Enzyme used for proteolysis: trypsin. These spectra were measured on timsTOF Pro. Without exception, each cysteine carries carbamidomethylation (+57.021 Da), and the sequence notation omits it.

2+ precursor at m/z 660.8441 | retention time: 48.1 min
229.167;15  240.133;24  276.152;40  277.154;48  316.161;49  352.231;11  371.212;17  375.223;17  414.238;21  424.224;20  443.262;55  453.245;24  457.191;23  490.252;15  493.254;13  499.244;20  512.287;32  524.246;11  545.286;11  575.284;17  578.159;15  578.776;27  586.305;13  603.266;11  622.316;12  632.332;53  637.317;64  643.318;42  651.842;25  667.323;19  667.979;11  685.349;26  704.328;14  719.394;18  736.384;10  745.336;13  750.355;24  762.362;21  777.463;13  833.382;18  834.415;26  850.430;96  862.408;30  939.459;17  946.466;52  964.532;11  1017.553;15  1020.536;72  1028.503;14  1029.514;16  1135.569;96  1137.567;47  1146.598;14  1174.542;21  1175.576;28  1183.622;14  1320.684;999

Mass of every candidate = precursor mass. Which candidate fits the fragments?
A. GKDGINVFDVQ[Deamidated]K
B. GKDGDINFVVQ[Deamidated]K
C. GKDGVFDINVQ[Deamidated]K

Option A: GKDGINVFDVQ[Deamidated]K.

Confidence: 98%
Peak assignments: 276.152 -> y2, 375.223 -> y3, 414.238 -> internal-KDGI, 453.245 -> b5-18, 490.252 -> y4, 578.776 -> b11-18^2+, 632.332 -> y11^2+, 637.317 -> y5, 651.842 -> parent-18^2+, 736.384 -> y6, 850.430 -> y7, 946.466 -> b9, 1020.536 -> y9, 1028.503 -> b10-17, 1029.514 -> b10-17 M+1, 1135.569 -> y10, 1320.684 -> parent